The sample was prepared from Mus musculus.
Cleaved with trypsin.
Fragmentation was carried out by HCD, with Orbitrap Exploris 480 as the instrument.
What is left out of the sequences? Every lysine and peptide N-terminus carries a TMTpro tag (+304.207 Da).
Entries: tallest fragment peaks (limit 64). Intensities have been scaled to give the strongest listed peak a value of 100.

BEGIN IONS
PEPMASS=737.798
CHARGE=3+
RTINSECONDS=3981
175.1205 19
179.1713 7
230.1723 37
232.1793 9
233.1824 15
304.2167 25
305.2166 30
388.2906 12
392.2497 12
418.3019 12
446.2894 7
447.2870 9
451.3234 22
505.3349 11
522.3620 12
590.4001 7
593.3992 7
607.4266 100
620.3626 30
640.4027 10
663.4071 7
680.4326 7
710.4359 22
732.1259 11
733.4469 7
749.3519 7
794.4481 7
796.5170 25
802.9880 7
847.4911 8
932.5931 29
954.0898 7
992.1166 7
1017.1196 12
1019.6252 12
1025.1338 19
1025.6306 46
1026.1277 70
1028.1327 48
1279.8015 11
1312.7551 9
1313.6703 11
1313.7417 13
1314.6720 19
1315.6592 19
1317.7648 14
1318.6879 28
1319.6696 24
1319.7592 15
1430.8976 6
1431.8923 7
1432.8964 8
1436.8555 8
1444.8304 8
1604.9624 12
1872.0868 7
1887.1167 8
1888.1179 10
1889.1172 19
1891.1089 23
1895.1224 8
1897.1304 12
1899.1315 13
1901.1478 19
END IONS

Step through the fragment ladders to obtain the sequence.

Precursor (3+) at m/z 737.798: neutral mass 2210.372 Da.

y ions, from the C-terminus, starting at water plus a proton (19.018):
y1 175.1205: +156.1027 = R
y2 607.4266: +432.3061 = K(+304.21)
y ion 932.5931: +325.1665 = an unassigned stretch
Last y -> MH+ (whole peptide): 1278.79 = an unassigned stretch

The b ladder begins at 1.007 (a proton) and is read from the N-terminus:
b1 392.2497: +391.2424 = S with the terminal +304.21
b2 505.3349: +113.0852 = L/I
b3 620.3626: +115.0277 = D
b4 733.4469: +113.0843 = L/I
b5 847.4911: +114.0442 = N
b6 1279.8015: +432.3104 = K(+304.21)
b ion 1604.9624: +325.1609 = an unassigned stretch
How far from the last b ion to MH+ minus water? 588.41 = a gap that could be K(+304.21) + R

These steps get as far as SLDLNK<325.1609>KR, leaving the gaps open. I and L are not distinguished.

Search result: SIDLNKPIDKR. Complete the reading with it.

PID accounts for the 325.1609 gap (calc. 325.164).
Total: 2210.357 Da calculated, 2210.372 Da from the precursor.

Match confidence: 0.99
Peak assignments: 175.1205 -> y1; 304.2167 -> y2^2+; 305.2166 -> whole tag; 392.2497 -> b1; 505.3349 -> b2; 590.4001 -> y2-NH3; 607.4266 -> y2; 620.3626 -> b3; 640.4027 -> b6^2+; 732.1259 -> parent-NH3^3+; 733.4469 -> b4; 796.5170 -> y8^2+; 802.9880 -> b9^2+; 847.4911 -> b5; 932.5931 -> y5; 1279.8015 -> b6; 1604.9624 -> b9
Probable second peptide in the scan: LSSAMSAAK [z=2] - 451.3234 -> y1; 522.3620 -> y2; 593.3992 -> y3; 663.4071 -> b4; 680.4326 -> y4; 794.4481 -> b5